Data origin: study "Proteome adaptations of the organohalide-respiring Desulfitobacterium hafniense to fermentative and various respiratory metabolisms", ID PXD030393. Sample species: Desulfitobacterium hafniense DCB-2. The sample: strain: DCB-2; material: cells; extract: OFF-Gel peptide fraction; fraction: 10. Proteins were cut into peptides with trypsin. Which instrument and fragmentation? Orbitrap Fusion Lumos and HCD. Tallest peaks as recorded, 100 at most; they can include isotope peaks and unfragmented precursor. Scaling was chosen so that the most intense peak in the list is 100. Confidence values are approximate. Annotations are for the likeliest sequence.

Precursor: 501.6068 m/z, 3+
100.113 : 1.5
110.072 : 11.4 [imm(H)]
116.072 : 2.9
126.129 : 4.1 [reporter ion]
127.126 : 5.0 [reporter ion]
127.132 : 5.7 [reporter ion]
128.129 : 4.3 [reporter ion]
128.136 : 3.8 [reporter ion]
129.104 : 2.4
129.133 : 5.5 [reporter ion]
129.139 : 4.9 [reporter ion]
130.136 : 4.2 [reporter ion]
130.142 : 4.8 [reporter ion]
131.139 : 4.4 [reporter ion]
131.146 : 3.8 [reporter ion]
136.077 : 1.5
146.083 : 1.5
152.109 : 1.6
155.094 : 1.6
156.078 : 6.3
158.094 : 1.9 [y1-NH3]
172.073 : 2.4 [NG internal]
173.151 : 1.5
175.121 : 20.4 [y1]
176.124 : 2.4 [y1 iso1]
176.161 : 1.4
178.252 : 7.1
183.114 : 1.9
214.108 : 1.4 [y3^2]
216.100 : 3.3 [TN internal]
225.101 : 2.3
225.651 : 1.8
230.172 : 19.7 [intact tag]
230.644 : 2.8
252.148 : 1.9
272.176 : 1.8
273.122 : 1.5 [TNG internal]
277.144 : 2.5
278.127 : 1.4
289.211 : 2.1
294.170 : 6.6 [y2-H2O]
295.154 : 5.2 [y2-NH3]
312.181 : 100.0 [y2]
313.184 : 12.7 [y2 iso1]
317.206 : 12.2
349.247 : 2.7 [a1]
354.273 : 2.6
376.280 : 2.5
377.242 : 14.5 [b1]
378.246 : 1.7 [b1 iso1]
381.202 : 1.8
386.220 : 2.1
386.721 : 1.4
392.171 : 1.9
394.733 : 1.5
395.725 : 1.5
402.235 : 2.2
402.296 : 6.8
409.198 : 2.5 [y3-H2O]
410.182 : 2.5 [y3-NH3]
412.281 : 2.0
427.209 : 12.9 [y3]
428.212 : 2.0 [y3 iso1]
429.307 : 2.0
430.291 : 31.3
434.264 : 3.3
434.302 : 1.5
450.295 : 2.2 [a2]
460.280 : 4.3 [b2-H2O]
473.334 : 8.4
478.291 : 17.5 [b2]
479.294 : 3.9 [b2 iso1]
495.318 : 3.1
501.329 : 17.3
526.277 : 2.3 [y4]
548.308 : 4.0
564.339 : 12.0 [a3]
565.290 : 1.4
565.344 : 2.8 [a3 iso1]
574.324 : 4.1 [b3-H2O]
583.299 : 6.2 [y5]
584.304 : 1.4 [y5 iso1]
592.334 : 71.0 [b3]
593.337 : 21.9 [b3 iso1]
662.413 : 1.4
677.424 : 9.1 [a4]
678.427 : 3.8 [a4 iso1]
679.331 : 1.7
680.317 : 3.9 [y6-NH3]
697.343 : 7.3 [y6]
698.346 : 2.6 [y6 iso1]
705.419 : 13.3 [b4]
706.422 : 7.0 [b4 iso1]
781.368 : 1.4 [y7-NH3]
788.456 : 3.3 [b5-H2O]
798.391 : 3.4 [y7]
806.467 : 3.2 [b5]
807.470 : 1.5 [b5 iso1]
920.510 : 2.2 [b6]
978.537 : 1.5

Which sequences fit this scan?
1) [TMT6plex]-FTNLTNGVN[Deamidated]HR	99%

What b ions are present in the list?
b1, b2, b3, b4, b5 and b6.

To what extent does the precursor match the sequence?
The expected m/z is 501.6020, making the error +9.7 ppm.

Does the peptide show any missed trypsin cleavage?
No.